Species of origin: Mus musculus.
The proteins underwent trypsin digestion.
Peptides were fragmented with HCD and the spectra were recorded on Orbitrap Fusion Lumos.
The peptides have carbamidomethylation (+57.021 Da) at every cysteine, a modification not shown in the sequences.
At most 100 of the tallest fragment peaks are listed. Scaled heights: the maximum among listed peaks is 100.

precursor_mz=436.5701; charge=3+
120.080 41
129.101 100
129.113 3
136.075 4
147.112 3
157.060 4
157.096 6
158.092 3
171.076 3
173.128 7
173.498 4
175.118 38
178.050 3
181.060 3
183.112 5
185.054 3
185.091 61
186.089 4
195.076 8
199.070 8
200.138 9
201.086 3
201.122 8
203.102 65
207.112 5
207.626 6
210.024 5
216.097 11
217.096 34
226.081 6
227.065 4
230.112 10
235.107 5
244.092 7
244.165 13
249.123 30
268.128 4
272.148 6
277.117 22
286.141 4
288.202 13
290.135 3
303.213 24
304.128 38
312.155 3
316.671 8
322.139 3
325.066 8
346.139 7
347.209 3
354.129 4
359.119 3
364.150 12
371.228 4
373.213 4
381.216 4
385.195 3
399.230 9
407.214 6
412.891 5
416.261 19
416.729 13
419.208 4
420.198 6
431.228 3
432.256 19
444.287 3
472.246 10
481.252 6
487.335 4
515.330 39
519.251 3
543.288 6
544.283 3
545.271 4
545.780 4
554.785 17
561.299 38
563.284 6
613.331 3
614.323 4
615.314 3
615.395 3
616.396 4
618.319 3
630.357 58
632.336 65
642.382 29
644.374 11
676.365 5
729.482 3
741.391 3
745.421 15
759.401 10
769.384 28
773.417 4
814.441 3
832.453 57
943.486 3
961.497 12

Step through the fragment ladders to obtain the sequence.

The precursor ion (m/z 436.5701, charge 3+) has a neutral mass of 1306.688 Da.

Here is the y series, read from the C-terminus and starting from water plus a proton (19.018):
y1 175.118: +156.100 = R
y2 303.213: +128.095 = K
y3 432.256: +129.043 = E
y4 561.299: +129.043 = E
y5 632.336: +71.037 = A
y6 745.421: +113.085 = L/I
y7 832.453: +87.032 = S
y8 961.497: +129.044 = E
The whole peptide (MH+) lies 346.20 above the last y ion, matching an unread stretch

The b-ion series, read from the N-terminus, with a start of 1.007 (one proton):
b2 200.138: +199.131 = tentatively A + K, order unknown
b3 347.209: +147.071 = F
b5 563.284: +216.075 = tentatively D + T, or E + S, order unknown
b6 676.365: +113.081 = L/I

Combined: [199.131 Da]FESLAEEKR. These steps give only the mass of each gap. Each L may be isoleucine.

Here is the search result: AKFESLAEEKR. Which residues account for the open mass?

AK accounts for the 199.131 gap (calc. 199.132).
Calculated mass 1306.688 Da; observed 1306.688 Da.

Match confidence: 0.99
Peak annotations:
175.118	y1
303.213	y2
432.256	y3
561.299	y4
632.336	y5
316.671	y5 2+
745.421	y6
373.213	y6 2+
832.453	y7
416.729	y7 2+
961.497	y8
481.252	y8 2+
554.785	y9 2+
412.891	y10 3+
200.138	b2
347.209	b3
563.284	b5
676.365	b6
158.092	y1-NH3
207.626	y3-H2O 2+
543.288	y4-H2O
272.148	y4-H2O 2+
614.323	y5-H2O
615.314	y5-NH3
814.441	y7-H2O
943.486	y8-H2O
472.246	y8-H2O 2+
545.780	y9-H2O 2+
183.112	b2-NH3
230.112	b4-NH3 2+
545.271	b5-H2O
346.139	internal FES-H2O
364.150	internal FES
120.080	imm. F
129.113	imm. R